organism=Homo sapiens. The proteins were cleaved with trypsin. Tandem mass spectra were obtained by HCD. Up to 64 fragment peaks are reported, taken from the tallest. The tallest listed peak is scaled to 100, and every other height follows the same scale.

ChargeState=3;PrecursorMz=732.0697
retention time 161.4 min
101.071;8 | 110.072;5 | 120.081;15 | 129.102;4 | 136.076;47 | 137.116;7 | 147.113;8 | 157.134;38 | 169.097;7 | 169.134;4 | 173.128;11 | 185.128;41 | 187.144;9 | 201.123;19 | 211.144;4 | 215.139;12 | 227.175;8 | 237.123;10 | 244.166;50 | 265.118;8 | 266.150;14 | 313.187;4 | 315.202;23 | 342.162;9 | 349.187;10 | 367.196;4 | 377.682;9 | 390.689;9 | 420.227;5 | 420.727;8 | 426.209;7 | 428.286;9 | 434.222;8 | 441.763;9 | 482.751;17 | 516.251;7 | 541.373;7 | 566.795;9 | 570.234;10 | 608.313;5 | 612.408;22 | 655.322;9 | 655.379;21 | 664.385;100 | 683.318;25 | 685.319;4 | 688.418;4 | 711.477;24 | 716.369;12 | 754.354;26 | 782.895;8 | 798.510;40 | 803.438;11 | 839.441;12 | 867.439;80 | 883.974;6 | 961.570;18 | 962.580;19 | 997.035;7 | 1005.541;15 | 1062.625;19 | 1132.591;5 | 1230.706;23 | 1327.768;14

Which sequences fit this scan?
IAPSHTM[+15.9949]IPPATYSVALLAPK
Confidence: 99%

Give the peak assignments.
664.385  y(13)^2+
867.439  b(8)
244.166  y(2)
136.076  Y immonium
185.128  b(2)
798.510  y(8)
157.134  a(2)
754.354  b(7)
683.318  int(PSHTM[+15.9949]I)
711.477  y(7)
1230.706  y(12)
315.202  y(3)
612.408  y(6)
655.379  y(13)-H2O^2+
962.580  y(9) M+1
1062.625  y(10)
961.570  y(9)
482.751  b(9)^2+
1005.541  y(19)^2+
266.150  int(PPA)
1327.768  y(13)
839.441  a(8)
803.438  b(8)-CH4SO
237.123  int(TY-CO)
570.234  int(PSHTM[+15.9949])
566.795  b(11)^2+
428.286  y(4)
377.682  b(7)^2+
782.895  b(15)-H2O^2+
147.113  y(1)
434.222  b(8)^2+
265.118  int(TY)
227.175  int(LL)
997.035  y(19)-NH3^2+
541.373  y(5)
169.097  int(AP)
1132.591  b(11)
110.072  H immonium
608.313  b(12)-H2O^2+
367.196  int(PPAT)
211.144  int(IP)
129.102  y(1)-H2O

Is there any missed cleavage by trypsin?
No, none.

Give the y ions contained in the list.
y1, y2, y3, y4, y5, y6, y7, y8, y9, y10, y12, y13 and y19.

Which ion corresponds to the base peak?
The peak at m/z 664.385 comes from y(13)^2+, that is, the last 13 residues (PPATYSVALLAPK), charge 2+.

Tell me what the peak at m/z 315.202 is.
m/z 315.202 corresponds to y(3), i.e. the last 3 residues (APK), charge 1+.